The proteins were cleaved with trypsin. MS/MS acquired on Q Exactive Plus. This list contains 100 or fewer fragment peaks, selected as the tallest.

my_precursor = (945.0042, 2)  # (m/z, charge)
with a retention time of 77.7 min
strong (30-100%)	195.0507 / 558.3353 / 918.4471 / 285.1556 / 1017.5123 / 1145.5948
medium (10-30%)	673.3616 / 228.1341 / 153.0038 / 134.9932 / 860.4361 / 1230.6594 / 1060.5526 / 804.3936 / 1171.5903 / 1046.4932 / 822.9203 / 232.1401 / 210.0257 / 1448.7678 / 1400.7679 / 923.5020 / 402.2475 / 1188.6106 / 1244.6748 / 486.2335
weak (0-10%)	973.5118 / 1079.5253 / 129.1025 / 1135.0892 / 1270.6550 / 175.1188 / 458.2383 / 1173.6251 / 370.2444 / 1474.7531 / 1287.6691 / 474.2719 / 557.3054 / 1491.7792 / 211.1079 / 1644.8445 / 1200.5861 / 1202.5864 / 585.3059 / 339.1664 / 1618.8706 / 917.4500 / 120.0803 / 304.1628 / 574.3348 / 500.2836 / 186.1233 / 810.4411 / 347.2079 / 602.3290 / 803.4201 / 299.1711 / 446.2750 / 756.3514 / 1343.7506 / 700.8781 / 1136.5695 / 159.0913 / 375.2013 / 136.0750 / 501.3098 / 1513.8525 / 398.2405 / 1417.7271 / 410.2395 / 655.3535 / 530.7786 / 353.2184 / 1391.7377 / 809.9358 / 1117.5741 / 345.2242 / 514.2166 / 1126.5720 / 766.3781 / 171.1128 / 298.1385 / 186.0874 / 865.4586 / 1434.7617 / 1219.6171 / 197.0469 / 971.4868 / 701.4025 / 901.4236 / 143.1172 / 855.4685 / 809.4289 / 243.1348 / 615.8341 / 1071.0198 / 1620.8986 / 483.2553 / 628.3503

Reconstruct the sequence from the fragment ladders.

With m/z 945.0042 and charge 2+, the precursor has a neutral mass of 1887.994 Da.

Series: y; read from: C-terminus; start: water plus a proton (19.018):
y1 175.1188: +156.1010 = R
y2 232.1401: +57.0213 = G
y3 345.2242: +113.0841 = L/I
y4 402.2475: +57.0233 = G
y5 501.3098: +99.0623 = V
y6 558.3353: +57.0255 = G
y7 673.3616: +115.0263 = D
y8 804.3936: +131.0320 = M
y9 918.4471: +114.0535 = N
y10 1017.5123: +99.0652 = V
y11 1188.6106: +171.0983 = K(+43.01)
y12 1287.6691: +99.0585 = V
Remainder from the last y ion to MH+: 601.33 = an unresolved gap

The b ions, taken from the N-terminus, build up from a proton (1.007):
b2 228.1341: +227.1268 = a gap (could be A + R, or L/I + N, or Q + V, in either order)
b3 285.1556: +57.0215 = G
b4 398.2405: +113.0849 = L/I
b6 602.3290: +204.0885 = a gap (could be F + G, in either order)
b7 701.4025: +99.0735 = V

Putting the steps together: <227.1268>GL<204.0885>VK(carb)VNMDGVGLGR. This is not a full sequence. I and L are not distinguished.

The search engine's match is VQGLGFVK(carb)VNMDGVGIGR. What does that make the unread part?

- VQ: calculated 227.127, observed 227.1268
- GF: calculated 204.090, observed 204.0885
Peptide mass: 1887.999 Da (calculated).

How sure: probable, 90%
Ion assignments:
y6	558.3353
y9	918.4471
b3	285.1556
y10	1017.5123
y7	673.3616
b2	228.1341
y8	804.3936
y11-NH3	1171.5903
y16-NH3++	822.9203
y2	232.1401
y4	402.2475
y11	1188.6106
y12-NH3	1270.6550
y1	175.1188
a4	370.2444
y14-NH3	1474.7531
y12	1287.6691
y14	1491.7792
b2-NH3	211.1079
y16-NH3	1644.8445
b6-NH3	585.3059
imm F	120.0803
internal-GFV	304.1628
a6	574.3348
b6	602.3290
internal-QGL	299.1711
internal-GLGF	375.2013
y5	501.3098
b4	398.2405
y13-NH3	1417.7271
y7-H2O	655.3535
y3	345.2242
internal-GL	171.1128
internal-QG	186.0874
y13	1434.7617
b7	701.4025
y9-NH3	901.4236
internal-GL-CO	143.1172
b8-NH3	855.4685